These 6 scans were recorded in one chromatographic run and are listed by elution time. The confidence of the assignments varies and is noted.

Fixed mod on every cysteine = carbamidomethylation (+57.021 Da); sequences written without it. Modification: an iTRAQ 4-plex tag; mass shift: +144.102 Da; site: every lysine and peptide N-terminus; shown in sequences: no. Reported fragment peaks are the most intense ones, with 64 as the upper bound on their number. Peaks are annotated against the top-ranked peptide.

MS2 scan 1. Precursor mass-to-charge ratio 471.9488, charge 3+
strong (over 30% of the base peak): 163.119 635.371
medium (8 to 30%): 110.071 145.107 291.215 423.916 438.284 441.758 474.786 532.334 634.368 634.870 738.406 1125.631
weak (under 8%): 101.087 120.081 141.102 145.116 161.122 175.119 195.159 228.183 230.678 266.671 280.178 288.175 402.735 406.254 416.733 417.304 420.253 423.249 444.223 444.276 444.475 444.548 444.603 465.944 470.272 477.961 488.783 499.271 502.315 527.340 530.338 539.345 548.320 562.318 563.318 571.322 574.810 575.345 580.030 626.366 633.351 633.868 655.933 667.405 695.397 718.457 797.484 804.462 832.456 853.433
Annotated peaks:
b2++	266.67
y1	291.22
b1	417.30
y6++	441.76
precursor-H2O+++	465.94
y7++	499.27
b2	532.33
b7++	562.32
Best hit: KDLDSYLK (moderate, 75%)

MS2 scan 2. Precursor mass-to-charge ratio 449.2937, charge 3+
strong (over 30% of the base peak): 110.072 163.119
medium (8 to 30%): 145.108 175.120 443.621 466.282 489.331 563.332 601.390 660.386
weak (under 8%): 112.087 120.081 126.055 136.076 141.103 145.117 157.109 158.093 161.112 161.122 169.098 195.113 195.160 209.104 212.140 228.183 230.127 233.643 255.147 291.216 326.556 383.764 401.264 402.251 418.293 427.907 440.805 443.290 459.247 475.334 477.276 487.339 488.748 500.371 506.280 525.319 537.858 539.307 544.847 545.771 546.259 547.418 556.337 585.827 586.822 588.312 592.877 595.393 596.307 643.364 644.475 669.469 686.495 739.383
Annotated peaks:
immonium R-NH3	112.09
y1-H2O	157.11
y1-NH3	158.09
y1	175.12
y4++	233.64
y2-NH3	255.15
b4-NH3++	383.76
b5++	440.81
precursor-H2O+++	443.29
precursor-NH3+++	443.62
y4	466.28
b6++	489.33
b7++	537.86
y8++	544.85
y5	563.33
y6-NH3	643.36
y6	660.39
b3-NH3	669.47
b3	686.50
Best hit: LKRPPPPPR (very strong, 99%)
Theoretical neutral mass: 1344.8598 Da; Source protein: NHS-like protein 3 (NHSL3, Q9P206); Location: 435-443

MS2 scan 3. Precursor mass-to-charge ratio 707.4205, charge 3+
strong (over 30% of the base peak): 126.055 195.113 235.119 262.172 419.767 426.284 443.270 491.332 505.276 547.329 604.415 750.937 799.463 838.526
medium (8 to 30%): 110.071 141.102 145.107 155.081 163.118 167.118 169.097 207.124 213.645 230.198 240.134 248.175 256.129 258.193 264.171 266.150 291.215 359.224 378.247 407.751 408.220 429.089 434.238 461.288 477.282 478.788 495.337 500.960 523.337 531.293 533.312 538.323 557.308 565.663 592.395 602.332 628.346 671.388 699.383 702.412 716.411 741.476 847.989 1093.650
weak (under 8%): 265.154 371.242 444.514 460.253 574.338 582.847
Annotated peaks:
immonium H	110.07
internal-AP-CO	141.10
internal-PG	155.08
internal-PP-CO	167.12
internal-AP	169.10
internal-PP	195.11
internal-PH-CO	207.12
a1	230.20
internal-PH	235.12
internal-PAA	240.13
internal-PGT	256.13
b1	258.19
internal-APP	266.15
y1	291.22
y5++	371.24
y2	378.25
y6++	419.77
b3	426.28
internal-PPPAA	434.24
internal-PPPPA	460.25
y7-H2O++	461.29
y3	491.33
internal-PPPAAA	505.28
b4	523.34
internal-PPPPAA	531.29
y9-H2O++	538.32
y9++	547.33
internal-PPPPPA	557.31
y16+++	565.66
y10-NH3++	574.34
y10++	582.85
y4	604.42
y13++	702.41
y5	741.48
y14++	750.94
y15++	799.46
y6	838.53
y16++	847.99
y9	1093.65
Best hit: LAPPPPPAAAPGTPHLLSK (very strong, 99%)
Theoretical neutral mass: 2119.2397 Da; Source protein: Probable fibrosin-1 (FBRS, Q9HAH7); Location: 409-427

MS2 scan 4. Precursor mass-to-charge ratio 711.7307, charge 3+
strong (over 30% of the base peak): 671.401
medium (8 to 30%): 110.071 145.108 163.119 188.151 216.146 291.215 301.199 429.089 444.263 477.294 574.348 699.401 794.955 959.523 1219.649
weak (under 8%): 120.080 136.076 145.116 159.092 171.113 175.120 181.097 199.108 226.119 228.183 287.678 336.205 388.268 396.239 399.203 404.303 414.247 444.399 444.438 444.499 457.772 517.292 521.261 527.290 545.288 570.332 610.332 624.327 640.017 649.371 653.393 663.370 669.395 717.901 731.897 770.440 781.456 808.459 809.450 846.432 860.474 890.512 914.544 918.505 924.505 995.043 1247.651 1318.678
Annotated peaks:
immonium H	110.07
immonium W	159.09
internal-PT-CO	171.11
internal-PT-H2O	181.10
a1	188.15
internal-PT	199.11
b1	216.15
internal-PQ	226.12
y3++	287.68
y1	291.22
y4++	336.21
b3-H2O	396.24
b3	414.25
b6++	457.77
y2	477.29
a4	517.29
b4	545.29
b8++	570.33
y3	574.35
y8++	610.33
b5-H2O	624.33
y13+++	640.02
y4-H2O	653.39
b9++	663.37
y4	671.40
internal-PTMPK	699.40
b10++	731.90
y10++	794.96
y5	808.46
y11++	860.47
b6	914.54
internal-PKPQWH	918.51
y13++	959.52
y8	1219.65
Best hit: APTMPKPQWHPPWK (very strong, 99%)
Theoretical neutral mass: 2132.1719 Da; Source protein: Pleiotropic regulator 1 (PLRG1, O43660); Location: 182-195

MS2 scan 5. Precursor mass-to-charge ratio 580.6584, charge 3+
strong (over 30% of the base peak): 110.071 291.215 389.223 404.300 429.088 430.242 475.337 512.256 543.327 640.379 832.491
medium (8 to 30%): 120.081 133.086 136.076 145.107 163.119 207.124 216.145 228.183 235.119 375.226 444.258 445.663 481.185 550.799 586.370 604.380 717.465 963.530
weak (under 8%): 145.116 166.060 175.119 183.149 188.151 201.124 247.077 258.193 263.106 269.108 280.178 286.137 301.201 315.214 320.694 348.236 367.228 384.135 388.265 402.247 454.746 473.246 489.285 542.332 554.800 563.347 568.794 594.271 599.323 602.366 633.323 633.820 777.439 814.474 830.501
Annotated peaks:
immonium H	110.07
a1	188.15
internal-PH-CO	207.12
b1	216.15
internal-PH	235.12
internal-MD	247.08
internal-HM	269.11
y1	291.22
b2	315.21
internal-HMD	384.14
b6++	389.22
a3	402.25
y2	404.30
b3	430.24
b7++	454.75
y3	475.34
internal-PHMD	481.19
b8++	512.26
b4	543.33
y8++	550.80
b9++	568.79
y4-H2O	586.37
internal-PHMDI	594.27
y9++	599.32
y4	604.38
b10++	633.32
b10++ isotope	633.82
b5	640.38
y5	717.47
b6	777.44
y6-H2O	814.47
y6	832.49
y7	963.53
Best hit: AVDIPHMDIEALK (very strong, 99%)
Theoretical neutral mass: 1738.9531 Da; Source protein: Large ribosomal subunit protein uL1 (RPL10A, P62906); Location: 79-91

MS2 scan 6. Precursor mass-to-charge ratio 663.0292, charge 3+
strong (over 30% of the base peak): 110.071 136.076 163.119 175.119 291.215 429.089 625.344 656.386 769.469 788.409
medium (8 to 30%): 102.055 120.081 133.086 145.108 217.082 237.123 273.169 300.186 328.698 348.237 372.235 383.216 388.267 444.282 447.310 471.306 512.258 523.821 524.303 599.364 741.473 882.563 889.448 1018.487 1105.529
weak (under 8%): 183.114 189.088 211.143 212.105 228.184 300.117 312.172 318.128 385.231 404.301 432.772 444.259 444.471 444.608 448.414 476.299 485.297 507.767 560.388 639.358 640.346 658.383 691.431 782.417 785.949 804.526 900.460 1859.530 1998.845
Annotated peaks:
immonium E	102.06
immonium H	110.07
immonium Y	136.08
y1	175.12
internal-SE-CO	189.09
internal-SE	217.08
b1	273.17
internal-SET-H2O	300.12
internal-SET	318.13
b2	372.24
y3	383.22
b3	471.31
y4	512.26
b4	599.36
y5	625.34
b5-NH3	639.36
b5	656.39
a6	741.47
b6	769.47
y6	788.41
b7	882.56
y7	889.45
y8	1018.49
y9	1105.53
Best hit: QVVQGLLSETYLEAHR (very strong, 99%)
Theoretical neutral mass: 1986.0656 Da; Source protein: DNA replication licensing factor MCM7 (MCM7, P33993); Location: 287-302

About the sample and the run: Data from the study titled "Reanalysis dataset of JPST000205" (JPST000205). The sample derives from Homo sapiens. Conditions of this sample: strain: HCT116; material: cells; health: colorectal cancer; itraq mix: metastatic clone (116, 117) vs non-metastatic parent clone (114, 115). The protease here was trypsin. Recorded on LTQ Orbitrap Velos.